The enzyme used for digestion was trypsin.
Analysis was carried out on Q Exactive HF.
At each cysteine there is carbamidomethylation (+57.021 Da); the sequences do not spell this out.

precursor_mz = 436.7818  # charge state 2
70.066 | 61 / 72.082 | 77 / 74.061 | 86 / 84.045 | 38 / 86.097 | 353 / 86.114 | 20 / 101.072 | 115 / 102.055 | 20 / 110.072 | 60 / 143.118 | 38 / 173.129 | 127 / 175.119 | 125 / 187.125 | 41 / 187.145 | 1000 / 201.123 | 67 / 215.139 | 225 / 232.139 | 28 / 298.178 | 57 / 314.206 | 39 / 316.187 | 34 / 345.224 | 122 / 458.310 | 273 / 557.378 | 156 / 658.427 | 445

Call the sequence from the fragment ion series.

The neutral mass calculated from the precursor m/z 436.7818 and charge 2+ is 871.549 Da.

y series, C-terminal end first, starting from the mass of water plus a proton (19.018):
y1 175.119: +156.101 = R
y2 232.139: +57.020 = G
y3 345.224: +113.085 = L/I
y4 458.310: +113.086 = L/I
y5 557.378: +99.068 = V
y6 658.427: +101.049 = T
Step from the final y ion to the whole peptide (MH+): 214.13 = tentatively L/I + T, order unknown

The b ladder begins at 1.007 (a proton) and is read from the N-terminus:
b2 215.139: +214.132 = tentatively L/I + T, order unknown
b3 316.187: +101.048 = T

These singly charged ions give only part of the sequence: [gap 214.132]TVLLGR. Any L could be I.

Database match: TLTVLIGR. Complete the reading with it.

Gap 214.132 -> TL (214.132)
Whole peptide: calculated 871.549 Da, measured 871.549.

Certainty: confident
Matched peaks:
Imm-V: 72.082
a1: 74.061
Imm-L/I: 86.097
TV-CO internal: 173.129
y1: 175.119
a2: 187.145
TV internal: 201.123
b2: 215.139
y2: 232.139
b3-H2O: 298.178
LTV internal: 314.206
b3: 316.187
y3: 345.224
y4: 458.310
y5: 557.378
y6: 658.427